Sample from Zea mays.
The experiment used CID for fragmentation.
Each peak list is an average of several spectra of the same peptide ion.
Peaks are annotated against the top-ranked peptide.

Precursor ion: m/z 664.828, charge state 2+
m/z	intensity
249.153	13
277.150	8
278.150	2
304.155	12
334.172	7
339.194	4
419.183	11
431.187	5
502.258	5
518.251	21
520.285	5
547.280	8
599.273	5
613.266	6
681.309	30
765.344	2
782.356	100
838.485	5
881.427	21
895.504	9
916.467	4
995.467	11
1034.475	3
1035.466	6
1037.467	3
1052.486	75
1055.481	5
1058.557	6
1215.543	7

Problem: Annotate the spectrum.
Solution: 304.16 [y2 +ER]; 419.18 [y3 +D]; 518.25 [y4 +V]; 681.31 [y5 +Y]; 782.36 [y6 +T]; 881.43 [y7 +V]; 995.47 [y8 +N]; 1052.49 [y9 +G]; 1215.54 [y10 +Y]; 277.15 [b2 +LY]; 334.17 [b3 +G]; 547.28 [b5 +NV]; 1034.48 [y9-18]; 1035.47 [y9-17]; 599.27 [y10-18^2]; 431.19 [b4-17]; 249.15 [a2]; 278.15 [b2 M+1]

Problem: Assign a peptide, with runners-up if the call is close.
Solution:
1. LYGNVTYVDER | 99%

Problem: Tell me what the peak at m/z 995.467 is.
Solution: The peak at m/z 995.467 belongs to y8, i.e. the last 8 residues (NVTYVDER), charge 1+.

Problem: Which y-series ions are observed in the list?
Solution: y2, y3, y4, y5, y6, y7, y8, y9 and y10.

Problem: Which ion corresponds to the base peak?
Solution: m/z 782.356 is due to y6, that is, the last 6 residues (TYVDER), charge 1+.

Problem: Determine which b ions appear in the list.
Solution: b2, b3 and b5.